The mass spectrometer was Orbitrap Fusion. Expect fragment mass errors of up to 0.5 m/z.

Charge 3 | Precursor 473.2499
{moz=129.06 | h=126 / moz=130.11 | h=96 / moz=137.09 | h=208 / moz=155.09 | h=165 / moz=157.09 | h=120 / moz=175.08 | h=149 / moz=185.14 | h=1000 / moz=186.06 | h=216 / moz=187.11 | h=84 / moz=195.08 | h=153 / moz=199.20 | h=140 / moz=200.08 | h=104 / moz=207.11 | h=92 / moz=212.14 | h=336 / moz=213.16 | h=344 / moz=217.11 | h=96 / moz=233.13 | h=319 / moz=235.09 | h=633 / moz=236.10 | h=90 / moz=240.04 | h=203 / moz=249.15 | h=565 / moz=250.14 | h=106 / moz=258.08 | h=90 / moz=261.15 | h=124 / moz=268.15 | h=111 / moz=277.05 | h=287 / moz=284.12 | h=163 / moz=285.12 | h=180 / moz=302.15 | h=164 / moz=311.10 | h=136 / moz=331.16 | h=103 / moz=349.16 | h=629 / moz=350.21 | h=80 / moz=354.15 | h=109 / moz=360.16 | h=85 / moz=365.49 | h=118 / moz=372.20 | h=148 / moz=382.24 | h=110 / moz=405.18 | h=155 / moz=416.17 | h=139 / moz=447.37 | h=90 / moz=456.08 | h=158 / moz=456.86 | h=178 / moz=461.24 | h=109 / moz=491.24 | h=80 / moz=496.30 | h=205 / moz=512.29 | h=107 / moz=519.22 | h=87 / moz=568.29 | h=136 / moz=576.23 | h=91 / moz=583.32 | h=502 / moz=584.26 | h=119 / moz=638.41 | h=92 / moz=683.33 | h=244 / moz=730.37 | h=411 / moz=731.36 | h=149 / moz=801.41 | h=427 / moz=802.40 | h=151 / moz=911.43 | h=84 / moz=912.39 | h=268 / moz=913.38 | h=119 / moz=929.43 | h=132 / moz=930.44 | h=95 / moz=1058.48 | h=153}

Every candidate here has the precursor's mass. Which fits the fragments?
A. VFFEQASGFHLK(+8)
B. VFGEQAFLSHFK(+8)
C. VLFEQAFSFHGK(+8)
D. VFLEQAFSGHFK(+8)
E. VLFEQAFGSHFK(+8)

The answer is VLFEQAFSFHGK(+8), option C.

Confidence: almost certain, 99%
Interpreted peaks:
m/z 137.09: y1-H2O
m/z 155.09: y1
m/z 175.08: y3++
m/z 185.14: a2
m/z 195.08: y2-NH3 or b2-H2O
m/z 212.14: y2
m/z 213.16: b2
m/z 268.15: y7+++
m/z 331.16: y3-H2O
m/z 349.16: y3
m/z 350.21: y3 isotope
m/z 360.16: b3
m/z 461.24: a4
m/z 496.30: y4
m/z 583.32: y5
m/z 584.26: y5 isotope
m/z 730.37: y6
m/z 731.36: y6 isotope
m/z 801.41: y7
m/z 802.40: y7 isotope
m/z 912.39: y8-NH3
m/z 913.38: y8-NH3 isotope
m/z 929.43: y8
m/z 930.44: y8 isotope
m/z 1058.48: y9